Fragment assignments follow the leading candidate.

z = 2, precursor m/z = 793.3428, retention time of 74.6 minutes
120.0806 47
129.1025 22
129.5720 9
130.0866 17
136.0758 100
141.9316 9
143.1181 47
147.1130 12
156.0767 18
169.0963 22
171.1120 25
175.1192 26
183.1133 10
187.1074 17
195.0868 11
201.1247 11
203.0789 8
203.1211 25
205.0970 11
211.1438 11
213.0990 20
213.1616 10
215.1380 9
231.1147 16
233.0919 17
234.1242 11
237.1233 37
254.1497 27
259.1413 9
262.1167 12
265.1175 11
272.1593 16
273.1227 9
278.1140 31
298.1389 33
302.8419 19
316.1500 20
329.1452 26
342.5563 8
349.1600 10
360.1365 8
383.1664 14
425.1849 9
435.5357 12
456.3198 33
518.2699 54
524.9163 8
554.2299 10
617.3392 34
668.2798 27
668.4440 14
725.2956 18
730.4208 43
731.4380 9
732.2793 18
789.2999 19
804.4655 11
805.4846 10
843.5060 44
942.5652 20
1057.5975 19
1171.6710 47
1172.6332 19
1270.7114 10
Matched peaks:
m/z 156.0767: y1
m/z 213.0990: y2
m/z 360.1365: y3
m/z 732.2793: y7
m/z 789.2999: y8
m/z 171.1120: b2
m/z 272.1593: b3
m/z 195.0868: y2-H2O
m/z 383.1664: y4-CH4SO
m/z 668.2798: y7-CH4SO
m/z 254.1497: b3-H2O
m/z 518.2699: b5-H2O
m/z 143.1181: a2
m/z 120.0806: immonium F
m/z 136.0758: immonium Y
Hits:
  GITYTNFGPGMSM(ox)GH [80%]
  GITYTNFGPGM(ox)SMGH [15%]
The doubt is over which residue is modified.
Protein: Meso-diaminopimelate D-dehydrogenase (PMI0150, B4EU88); Protein positions: 140-154; Species: Proteus mirabilis

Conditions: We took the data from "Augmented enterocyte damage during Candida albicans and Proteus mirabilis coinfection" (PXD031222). Organisms in this study: Candida albicans and Proteus mirabilis HI4320. The digesting enzyme was trypsin. Data acquired on Q Exactive HF.